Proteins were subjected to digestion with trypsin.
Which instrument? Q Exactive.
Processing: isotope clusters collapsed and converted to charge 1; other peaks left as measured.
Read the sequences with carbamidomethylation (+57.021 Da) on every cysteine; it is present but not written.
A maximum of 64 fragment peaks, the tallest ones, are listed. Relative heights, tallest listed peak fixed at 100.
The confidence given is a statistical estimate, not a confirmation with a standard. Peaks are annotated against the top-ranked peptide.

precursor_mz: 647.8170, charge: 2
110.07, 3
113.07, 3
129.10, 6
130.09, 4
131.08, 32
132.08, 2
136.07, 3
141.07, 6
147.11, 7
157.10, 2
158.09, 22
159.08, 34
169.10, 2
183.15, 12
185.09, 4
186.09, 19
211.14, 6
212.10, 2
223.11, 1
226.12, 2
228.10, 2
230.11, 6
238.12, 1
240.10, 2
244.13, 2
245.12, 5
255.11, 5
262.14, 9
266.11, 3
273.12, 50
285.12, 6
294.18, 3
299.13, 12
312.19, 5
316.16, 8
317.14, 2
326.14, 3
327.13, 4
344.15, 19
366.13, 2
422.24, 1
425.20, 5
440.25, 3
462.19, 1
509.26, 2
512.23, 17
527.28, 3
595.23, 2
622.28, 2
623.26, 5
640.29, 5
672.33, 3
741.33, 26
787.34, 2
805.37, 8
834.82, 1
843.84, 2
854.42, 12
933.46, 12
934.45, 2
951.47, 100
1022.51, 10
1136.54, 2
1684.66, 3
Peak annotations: 147.11 [y1]; 262.14 [y2]; 425.20 [y3]; 512.23 [y4]; 640.29 [y5]; 741.33 [y6]; 854.42 [y7]; 951.47 [y8]; 1022.51 [y9]; 1136.54 [y10]; 159.08 [b2]; 273.12 [b3]; 344.15 [b4]; 129.10 [y1-H2O]; 130.09 [y1-NH3]; 244.13 [y2-H2O]; 622.28 [y5-H2O]; 623.26 [y5-NH3]; 933.46 [y8-H2O]; 934.45 [y8-NH3]; 141.07 [b2-H2O]; 255.11 [b3-H2O]; 326.14 [b4-H2O]; 327.13 [b4-NH3]; 131.08 [a2]; 245.12 [a3]; 316.16 [a4]; 158.09 [internal AN-CO]; 169.10 [internal AP]; 183.15 [internal PL-CO]; 186.09 [internal AN]; 211.14 [internal PL]; 212.10 [internal TQ-H2O]; 230.11 [internal TQ]; 294.18 [internal PLT-H2O]; 299.13 [internal TQS-H2O]; 312.19 [internal PLT]; 317.14 [internal TQS]; 366.13 [internal SYD]; 440.25 [internal PLTQ]; 527.28 [internal PLTQS]; 136.07 [Imm-Y]
Peptide call: SANAPLTQSYDK
Conf.: 0.99
PTMs: none
Calculated monoisotopic mass: 1293.6201 Da
Error: -0.5 ppm
Matched intensity: 89%
Backbone bonds with an ion: 10 of 11
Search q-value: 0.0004